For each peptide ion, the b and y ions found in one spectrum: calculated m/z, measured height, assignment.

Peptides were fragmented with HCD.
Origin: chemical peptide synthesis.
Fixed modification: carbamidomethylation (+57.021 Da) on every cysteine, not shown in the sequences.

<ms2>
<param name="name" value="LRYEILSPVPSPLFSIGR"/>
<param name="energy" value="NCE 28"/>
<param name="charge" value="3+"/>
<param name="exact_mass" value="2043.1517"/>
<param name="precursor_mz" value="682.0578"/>
<mz>175.119 217.132 395.235 432.257 438.253 438.751 486.779 487.277 536.313 536.811 579.325 584.840 585.338 628.854 675.382 692.409 788.466 789.462 875.499 876.494 973.547 1071.620 1072.615 1169.668 1255.704</mz>
<rel>3 2 47 6 10 7 24 80 4 4 13 1 4 2 8 4 11 38 40 28 100 56 34 4 3</rel>
<annotation>"y1" "b3++" "y7++" "y4" "b7++" "y8++" "b8++" "y9++" "b9++" "y10++" "y5" "b10++" "y11++" "y12++" "b5" "y6" "b6" "y7" "b7" "y8" "y9" "b9" "y10" "y11" "b11"</annotation>
</ms2>

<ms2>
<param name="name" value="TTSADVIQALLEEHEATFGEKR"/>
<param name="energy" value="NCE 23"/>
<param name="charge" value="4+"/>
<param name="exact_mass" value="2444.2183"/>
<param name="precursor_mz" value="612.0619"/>
<mz>203.103 575.267 586.632 624.327 657.350 666.813 695.692 719.371 723.355 748.382 779.897 782.064 808.431 815.415 879.444 887.447 935.987 985.521 1043.034</mz>
<rel>28 4 10 12 8 13 12 11 23 100 17 5 4 24 30 4 28 4 9</rel>
<annotation>"b2" "b6" "y15+++" "y16+++" "y17+++" "y11++" "y18+++" "y19+++" "y12++" "y20+++" "y13++" "y21+++" "y7" "y14++" "y15++" "b9" "y16++" "y17++" "y18++"</annotation>
</ms2>

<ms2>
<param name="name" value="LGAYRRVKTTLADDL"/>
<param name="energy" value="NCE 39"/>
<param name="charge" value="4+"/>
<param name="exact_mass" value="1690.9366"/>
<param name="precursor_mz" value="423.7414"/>
<mz>132.102 171.113 242.150 247.129 359.211 444.270 472.793 523.317 561.314 573.841 630.383 665.901 717.415 723.415</mz>
<rel>100 47 16 9 12 6 13 13 5 78 45 20 5 26</rel>
<annotation>"y1" "b2" "b3" "y2" "b6++" "b12+++" "b8++" "b9++" "b5" "b10++" "b11++" "b12++" "b6" "b13++"</annotation>
</ms2>

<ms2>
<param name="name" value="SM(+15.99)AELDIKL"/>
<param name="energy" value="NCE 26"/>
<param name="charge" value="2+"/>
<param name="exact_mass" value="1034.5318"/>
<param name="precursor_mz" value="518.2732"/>
<mz>132.102 235.075 260.197 306.112 373.281 435.154 474.757 488.308 548.238 601.392 663.265 730.435 776.349 801.472</mz>
<rel>21 55 37 15 30 15 11 10 6 17 24 21 13 100</rel>
<annotation>"y1" "b2" "y2" "b3" "y3" "b4" "y8++" "y4" "b5" "y5" "b6" "y6" "b7" "y7"</annotation>
</ms2>

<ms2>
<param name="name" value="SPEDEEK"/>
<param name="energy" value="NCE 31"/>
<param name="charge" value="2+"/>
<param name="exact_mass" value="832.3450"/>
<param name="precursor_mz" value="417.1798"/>
<mz>147.113 185.092 276.155 314.135 373.664 405.198 429.162 520.225 558.204 649.268 746.320</mz>
<rel>16 13 15 2 100 5 3 17 2 43 16</rel>
<annotation>"y1" "b2" "y2" "b3" "y6++" "y3" "b4" "y4" "b5" "y5" "y6"</annotation>
</ms2>

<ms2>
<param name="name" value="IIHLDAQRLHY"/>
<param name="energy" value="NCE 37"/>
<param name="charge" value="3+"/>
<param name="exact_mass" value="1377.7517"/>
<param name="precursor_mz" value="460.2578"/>
<mz>182.081 227.175 319.140 358.696 364.234 394.214 432.224 451.728 474.275 508.270 576.799 588.325 592.345 633.341 716.384 787.421 902.448 947.542 1015.532</mz>
<rel>40 6 44 2 33 18 8 11 7 20 33 12 2 2 12 60 100 4 60</rel>
<annotation>"y1" "b2" "y2" "y5++" "b3" "y6++" "y3" "y7++" "b8++" "y8++" "y9++" "y4" "b5" "y10++" "y5" "y6" "y7" "b8" "y8"</annotation>
</ms2>

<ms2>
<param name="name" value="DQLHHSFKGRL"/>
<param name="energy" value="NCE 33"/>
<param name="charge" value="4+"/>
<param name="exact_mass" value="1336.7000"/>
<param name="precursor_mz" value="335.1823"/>
<mz>132.102 244.093 282.164 310.698 327.851 345.224 354.214 422.743 473.319 491.272 620.388 707.420</mz>
<rel>14 7 10 14 49 100 24 44 46 26 12 28</rel>
<annotation>"y1" "b2" "y7+++" "y5++" "y8+++" "y3" "y6++" "y7++" "y4" "y8++" "y5" "y6"</annotation>
</ms2>

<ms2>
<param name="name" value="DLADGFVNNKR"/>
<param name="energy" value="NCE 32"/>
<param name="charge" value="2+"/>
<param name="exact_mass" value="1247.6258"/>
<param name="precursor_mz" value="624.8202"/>
<mz>175.119 229.118 300.155 303.214 315.688 389.222 415.182 417.257 417.733 472.204 475.246 510.765 531.300 567.307 619.272 630.368 718.341 777.437 834.458 949.485 1020.522 1074.521</mz>
<rel>25 100 18 8 5 5 6 8 41 6 21 51 42 14 5 53 1 21 79 78 71 2</rel>
<annotation>"y1" "b2" "b3" "y2" "y5++" "y6++" "b4" "y3" "y7++" "b5" "y8++" "y9++" "y4" "y10++" "b6" "y5" "b7" "y6" "y7" "y8" "y9" "b10"</annotation>
</ms2>

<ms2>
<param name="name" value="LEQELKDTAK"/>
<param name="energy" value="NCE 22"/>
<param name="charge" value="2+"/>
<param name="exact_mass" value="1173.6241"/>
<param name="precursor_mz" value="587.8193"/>
<mz>218.150 243.134 319.198 371.193 434.225 466.756 500.235 531.277 562.320 613.319 675.404 741.414 804.446 856.441 932.505 1028.526</mz>
<rel>5 31 33 10 11 100 12 27 11 8 15 4 19 30 35 16</rel>
<annotation>"y2" "b2" "y3" "b3" "y4" "y8++" "b4" "y9++" "y5" "b5" "y6" "b6" "y7" "b7" "y8" "b9"</annotation>
</ms2>